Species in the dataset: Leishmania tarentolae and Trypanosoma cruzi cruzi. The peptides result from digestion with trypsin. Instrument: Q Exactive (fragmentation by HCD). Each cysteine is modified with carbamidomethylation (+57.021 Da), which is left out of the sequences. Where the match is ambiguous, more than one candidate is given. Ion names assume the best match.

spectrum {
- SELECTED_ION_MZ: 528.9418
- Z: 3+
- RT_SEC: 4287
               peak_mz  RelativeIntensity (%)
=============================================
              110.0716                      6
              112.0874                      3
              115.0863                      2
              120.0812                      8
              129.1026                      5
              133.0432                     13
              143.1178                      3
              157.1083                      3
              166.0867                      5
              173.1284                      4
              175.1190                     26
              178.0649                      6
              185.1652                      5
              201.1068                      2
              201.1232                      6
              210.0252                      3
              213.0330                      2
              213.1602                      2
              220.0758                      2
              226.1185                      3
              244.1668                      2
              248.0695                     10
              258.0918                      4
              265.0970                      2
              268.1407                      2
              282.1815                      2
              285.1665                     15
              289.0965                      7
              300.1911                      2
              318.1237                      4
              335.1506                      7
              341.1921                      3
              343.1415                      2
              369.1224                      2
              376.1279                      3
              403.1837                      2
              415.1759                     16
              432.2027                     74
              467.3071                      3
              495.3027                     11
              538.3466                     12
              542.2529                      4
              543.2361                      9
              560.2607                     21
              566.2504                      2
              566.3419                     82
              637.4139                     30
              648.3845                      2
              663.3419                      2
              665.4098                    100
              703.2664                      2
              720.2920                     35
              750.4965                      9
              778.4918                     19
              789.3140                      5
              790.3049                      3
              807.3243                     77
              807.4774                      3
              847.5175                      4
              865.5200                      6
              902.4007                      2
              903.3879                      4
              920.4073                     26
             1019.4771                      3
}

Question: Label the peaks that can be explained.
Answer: 112.0874 (immonium R-NH3); 133.0432 (immonium C(cam)); 157.1083 (y1-H2O); 173.1284 (internal-LS-CO); 175.1190 (y1); 185.1652 (internal-VL-CO); 201.1232 (internal-LS); 213.1602 (internal-VL); 220.0758 (internal-SC-CO); 226.1185 (internal-QP); 248.0695 (internal-SC); 258.0918 (internal-PC); 268.1407 (b2-NH3); 282.1815 (internal-PLA); 285.1665 (b2); 289.0965 (internal-CQ); 300.1911 (internal-VLS); 318.1237 (y2-NH3); 335.1506 (y2); 376.1279 (internal-SCQ); 415.1759 (y3-NH3); 432.2027 (y3); 467.3071 (a4); 495.3027 (b4); 538.3466 (a5); 542.2529 (y4-H2O); 543.2361 (y4-NH3); 560.2607 (y4); 566.3419 (b5); 637.4139 (a6); 648.3845 (b6-NH3); 665.4098 (b6); 703.2664 (y5-NH3); 720.2920 (y5); 750.4965 (a7); 778.4918 (b7); 789.3140 (y6-H2O); 790.3049 (y6-NH3); 807.3243 (y6); 847.5175 (b8-H2O); 865.5200 (b8); 902.4007 (y7-H2O); 903.3879 (y7-NH3); 920.4073 (y7); 1019.4771 (y8)

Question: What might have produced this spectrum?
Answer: RQPLAVLSCQPCR (confidence 99%)